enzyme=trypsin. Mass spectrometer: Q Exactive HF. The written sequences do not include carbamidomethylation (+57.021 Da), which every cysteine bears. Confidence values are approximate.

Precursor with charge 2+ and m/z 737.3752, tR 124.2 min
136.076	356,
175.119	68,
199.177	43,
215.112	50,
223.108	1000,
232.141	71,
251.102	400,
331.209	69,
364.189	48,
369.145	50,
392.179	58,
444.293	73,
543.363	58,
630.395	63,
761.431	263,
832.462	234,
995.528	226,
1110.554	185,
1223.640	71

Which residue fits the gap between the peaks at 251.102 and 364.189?
Between the peaks lies a gap of 113.087, matching leucine or isoleucine (L/I), for which the residue mass is 113.084.

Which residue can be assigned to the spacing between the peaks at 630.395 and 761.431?
The distance between the peaks is 131.036, which fits the residue mass of methionine (M), 131.040.

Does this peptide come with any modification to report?
None to report.

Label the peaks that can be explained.
| m/z | ion |
|---|---|
| 175.119 | y1 +R |
| 232.141 | y2 +G |
| 331.209 | y3 +V |
| 444.293 | y4 +I |
| 543.363 | y5 +V |
| 630.395 | y6 +S |
| 761.431 | y7 +M |
| 832.462 | y8 +A |
| 995.528 | y9 +Y |
| 1110.554 | y10 +D |
| 1223.640 | y11 +L |
| 251.102 | b2 +SY |
| 364.189 | b3 +L |
| 215.112 | y2-NH3 |
| 223.108 | a2 |
| 392.179 | int YLD |
| 136.076 | imm. Y |

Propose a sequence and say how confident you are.
SYLDYAMSVIVGR
Confidence in the match: high

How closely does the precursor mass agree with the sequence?
The calculated m/z comes out at 737.3740, for an error of +1.7 ppm.

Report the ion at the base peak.
The m/z 223.108 peak is a2, meaning the first 2 residues (SY), charge 1+, minus CO.

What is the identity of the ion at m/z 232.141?
Identity of m/z 232.141: y2 - the last 2 residues (GR), charge 1+.

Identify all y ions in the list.
y1, y2, y3, y4, y5, y6, y7, y8, y9, y10 and y11.